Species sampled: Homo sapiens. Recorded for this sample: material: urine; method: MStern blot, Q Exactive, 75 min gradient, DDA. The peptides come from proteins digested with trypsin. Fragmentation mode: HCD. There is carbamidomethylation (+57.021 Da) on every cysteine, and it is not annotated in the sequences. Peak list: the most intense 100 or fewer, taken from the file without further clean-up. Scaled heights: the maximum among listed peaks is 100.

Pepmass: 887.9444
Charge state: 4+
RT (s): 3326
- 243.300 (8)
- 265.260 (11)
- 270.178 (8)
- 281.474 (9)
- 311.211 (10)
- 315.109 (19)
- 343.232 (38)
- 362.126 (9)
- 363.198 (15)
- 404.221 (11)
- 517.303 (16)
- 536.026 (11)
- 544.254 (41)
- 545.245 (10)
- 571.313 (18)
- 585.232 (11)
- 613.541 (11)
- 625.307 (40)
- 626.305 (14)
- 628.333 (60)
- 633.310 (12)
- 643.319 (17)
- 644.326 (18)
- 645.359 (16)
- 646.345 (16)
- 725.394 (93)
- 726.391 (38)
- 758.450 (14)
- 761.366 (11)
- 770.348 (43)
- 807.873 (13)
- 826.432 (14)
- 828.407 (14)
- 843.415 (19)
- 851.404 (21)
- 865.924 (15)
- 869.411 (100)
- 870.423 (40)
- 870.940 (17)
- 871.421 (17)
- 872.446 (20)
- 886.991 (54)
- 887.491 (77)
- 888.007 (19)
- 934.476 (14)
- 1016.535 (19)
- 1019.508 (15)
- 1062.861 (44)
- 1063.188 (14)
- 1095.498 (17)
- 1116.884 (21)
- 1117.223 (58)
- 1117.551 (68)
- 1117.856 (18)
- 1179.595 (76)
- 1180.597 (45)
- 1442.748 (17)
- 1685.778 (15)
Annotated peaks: 404.221 [y4]; 517.303 [y5]; 645.359 [y6]; 758.450 [y7]; 1016.535 [y9]; 1179.595 [y10]; 843.415 [y14^2]; 1019.508 [y27^3]; 1116.884 [y29^3]; 628.333 [y6-17]; 934.476 [y16-18^2]; 1117.223 [y29^3 isotope]; 1117.551 [y29^3 2nd isotope]; 1180.597 [y10 isotope]
Proposed peptide: AQYEDIAQKSKAEAESLYQSKYEELQITAGR isolated at M+1
Match confidence: 0.90
Not ruled out: none
Modifications: none
Monoisotopic mass: 3546.7478 Da
Explained intensity: 30%
Species: Homo sapiens
Neutral mass: 3547.748 Da (M+1 peak)
Order not fixed by the main ion series: A1-Q2, Y3-E4, D5-L17, Y18-K21, T28-R31